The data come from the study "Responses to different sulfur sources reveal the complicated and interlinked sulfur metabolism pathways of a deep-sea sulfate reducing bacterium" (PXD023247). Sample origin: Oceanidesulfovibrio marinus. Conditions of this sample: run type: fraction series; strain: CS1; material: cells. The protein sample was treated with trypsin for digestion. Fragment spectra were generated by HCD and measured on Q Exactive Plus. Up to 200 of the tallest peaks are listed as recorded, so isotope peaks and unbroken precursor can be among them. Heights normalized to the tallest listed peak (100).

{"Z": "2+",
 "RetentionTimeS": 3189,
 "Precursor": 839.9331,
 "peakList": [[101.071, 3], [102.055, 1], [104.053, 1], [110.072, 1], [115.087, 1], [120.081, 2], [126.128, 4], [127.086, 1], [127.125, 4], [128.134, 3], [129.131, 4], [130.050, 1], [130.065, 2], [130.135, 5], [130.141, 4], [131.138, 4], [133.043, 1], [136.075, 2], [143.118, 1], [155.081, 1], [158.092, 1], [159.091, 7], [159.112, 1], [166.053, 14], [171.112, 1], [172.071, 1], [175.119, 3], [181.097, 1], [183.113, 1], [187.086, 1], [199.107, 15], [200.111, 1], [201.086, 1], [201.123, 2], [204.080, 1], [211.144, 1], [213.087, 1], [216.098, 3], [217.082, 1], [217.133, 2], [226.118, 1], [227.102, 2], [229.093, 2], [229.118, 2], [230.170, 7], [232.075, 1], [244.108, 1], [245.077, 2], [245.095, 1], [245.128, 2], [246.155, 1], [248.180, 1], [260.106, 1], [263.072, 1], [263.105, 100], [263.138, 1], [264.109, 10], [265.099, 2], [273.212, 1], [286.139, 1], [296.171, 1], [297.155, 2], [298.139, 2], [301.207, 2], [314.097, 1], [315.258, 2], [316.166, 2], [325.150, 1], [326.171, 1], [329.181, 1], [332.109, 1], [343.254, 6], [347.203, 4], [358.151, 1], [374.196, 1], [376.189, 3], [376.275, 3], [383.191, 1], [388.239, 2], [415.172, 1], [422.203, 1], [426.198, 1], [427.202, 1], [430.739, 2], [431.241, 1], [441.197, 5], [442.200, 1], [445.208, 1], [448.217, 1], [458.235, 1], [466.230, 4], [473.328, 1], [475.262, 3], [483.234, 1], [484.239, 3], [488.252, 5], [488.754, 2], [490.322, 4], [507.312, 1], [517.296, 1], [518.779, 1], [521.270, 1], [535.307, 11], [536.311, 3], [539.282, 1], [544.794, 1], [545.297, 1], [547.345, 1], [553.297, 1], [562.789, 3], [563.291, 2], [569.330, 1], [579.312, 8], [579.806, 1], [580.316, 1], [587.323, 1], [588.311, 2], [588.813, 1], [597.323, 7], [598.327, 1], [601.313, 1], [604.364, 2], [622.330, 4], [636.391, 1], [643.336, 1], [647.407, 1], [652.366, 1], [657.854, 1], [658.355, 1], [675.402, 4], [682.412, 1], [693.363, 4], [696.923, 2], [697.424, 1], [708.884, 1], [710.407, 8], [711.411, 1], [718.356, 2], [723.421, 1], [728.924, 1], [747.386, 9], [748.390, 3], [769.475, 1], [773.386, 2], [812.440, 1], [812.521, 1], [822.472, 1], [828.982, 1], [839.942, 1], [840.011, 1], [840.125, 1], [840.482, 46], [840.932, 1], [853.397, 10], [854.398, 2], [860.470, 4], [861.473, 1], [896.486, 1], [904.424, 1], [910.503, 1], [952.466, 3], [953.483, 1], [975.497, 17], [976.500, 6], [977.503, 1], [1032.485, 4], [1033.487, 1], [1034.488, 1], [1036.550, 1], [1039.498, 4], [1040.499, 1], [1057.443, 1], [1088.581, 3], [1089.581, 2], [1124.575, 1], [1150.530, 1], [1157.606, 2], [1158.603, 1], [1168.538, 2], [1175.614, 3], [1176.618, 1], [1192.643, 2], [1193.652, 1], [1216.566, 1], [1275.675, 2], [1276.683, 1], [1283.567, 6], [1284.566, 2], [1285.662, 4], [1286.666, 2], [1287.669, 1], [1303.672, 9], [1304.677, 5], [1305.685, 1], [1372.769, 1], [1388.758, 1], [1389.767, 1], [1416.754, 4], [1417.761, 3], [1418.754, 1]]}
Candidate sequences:
- (+229.16)-ASFPDLDLSQIPM(+15.99) (0.99)
Modifications: a TMT 6/10/11-plex tag on the N-terminus and oxidation on M13 | Precursor error: +1.8 ppm | Bond coverage: 11 of 12 | Observed mass: 1677.852 Da | Residues whose order the peaks leave open: P4-D5
Fragment ions: 166.053 = y1, 263.105 = y2, 376.189 = y3, 301.207 = b1, 388.239 = b2, 535.307 = b3, 747.386 = b5, 860.470 = b6, 975.497 = b7, 1088.581 = b8, 1175.614 = b9, 1303.672 = b10, 1416.754 = b11, 102.055 = y1-CH4SO, 199.107 = y2-CH4SO, 245.095 = y2-H2O, 517.296 = b3-H2O, 1157.606 = b9-H2O, 1285.662 = b10-H2O, 273.212 = a1, 507.312 = a3, 1275.675 = a10, 1388.758 = a11, 183.113 = int(LS-H2O), 201.123 = int(LS), 211.144 = int(IP), 213.087 = int(PD), 216.098 = int(SQ), 217.133 = int(FP-CO), 229.118 = int(DL), 245.128 = int(FP), 326.171 = int(PDL), 329.181 = int(LSQ), 441.197 = int(PDLD), 101.071 = immonium Q, 104.053 = immonium M, 120.081 = immonium F, 230.170 = whole tag, 126.128 = tag reporter, 127.125 = tag reporter, 128.134 = tag reporter, 129.131 = tag reporter, 130.135 = tag reporter, 130.141 = tag reporter, 131.138 = tag reporter, 200.111 = y2-CH4SO M+1, 264.109 = y2 M+1, 442.200 = int(PDLD) M+1, 536.311 = b3 M+1, 748.390 = b5 M+1, 861.473 = b6 M+1, 976.500 = b7 M+1, 977.503 = b7 M+2, 1089.581 = b8 M+1, 1158.603 = b9-H2O M+1, 1176.618 = b9 M+1, 1276.683 = a10 M+1, 1286.666 = b10-H2O M+1, 1287.669 = b10-H2O M+2, 1304.677 = b10 M+1, 1305.685 = b10 M+2, 1389.767 = a11 M+1, 1417.761 = b11 M+1, 1418.754 = b11 M+2